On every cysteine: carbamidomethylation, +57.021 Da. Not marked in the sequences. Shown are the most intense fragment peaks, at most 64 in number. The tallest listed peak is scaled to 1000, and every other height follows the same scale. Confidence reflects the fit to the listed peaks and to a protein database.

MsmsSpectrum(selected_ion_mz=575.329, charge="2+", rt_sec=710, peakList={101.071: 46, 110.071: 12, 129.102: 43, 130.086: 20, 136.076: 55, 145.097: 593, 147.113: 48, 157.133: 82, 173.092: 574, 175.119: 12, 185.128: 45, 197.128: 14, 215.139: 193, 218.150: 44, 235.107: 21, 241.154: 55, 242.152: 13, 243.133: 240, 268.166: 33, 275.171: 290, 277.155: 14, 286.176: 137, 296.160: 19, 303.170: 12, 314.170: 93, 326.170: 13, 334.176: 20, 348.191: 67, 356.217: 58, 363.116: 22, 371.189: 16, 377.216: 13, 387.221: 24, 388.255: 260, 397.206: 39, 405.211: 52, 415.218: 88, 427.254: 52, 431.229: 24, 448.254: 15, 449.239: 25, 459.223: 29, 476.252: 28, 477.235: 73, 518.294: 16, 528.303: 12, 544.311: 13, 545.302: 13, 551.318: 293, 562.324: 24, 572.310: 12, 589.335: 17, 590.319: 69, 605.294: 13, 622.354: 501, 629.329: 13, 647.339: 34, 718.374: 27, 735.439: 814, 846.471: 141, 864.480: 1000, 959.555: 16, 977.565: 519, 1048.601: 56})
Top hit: TAIELAYLGAK [0.99]
Matched intensity: 92% | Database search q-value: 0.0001 | Precursor neutral mass: 1148.643 Da | Residues whose order the peaks leave open: none
Assigned peaks: y1-H2O = 129.102 | y1-NH3 = 130.086 | imm Y = 136.076 | a2 = 145.097 | y1 = 147.113 | internal-AI-CO = 157.133 | b2 = 173.092 | internal-AI = 185.128 | internal-IE-CO = 215.139 | y2 = 218.150 | internal-AY = 235.107 | internal-LGA = 242.152 | internal-IE = 243.133 | b3-H2O = 268.166 | y3 = 275.171 | internal-YL = 277.155 | b3 = 286.176 | internal-AIE-H2O = 296.160 | y6-NH3²⁺ = 303.170 | internal-AIE = 314.170 | internal-YLG = 334.176 | internal-LAY = 348.191 | internal-IEL = 356.217 | a4 = 387.221 | y4 = 388.255 | b4-H2O = 397.206 | internal-AYLG = 405.211 | b4 = 415.218 | internal-AIEL = 427.254 | internal-ELAY = 477.235 | b5 = 528.303 | y5 = 551.318 | y6 = 622.354 | y7 = 735.439 | y8-H2O = 846.471 | y8 = 864.480 | y9-H2O = 959.555 | y9 = 977.565 | y10 = 1048.601

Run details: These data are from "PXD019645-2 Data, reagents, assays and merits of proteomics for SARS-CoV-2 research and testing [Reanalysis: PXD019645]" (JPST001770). The sample was digested using trypsin. Mass spectrometer: Orbitrap Fusion Lumos.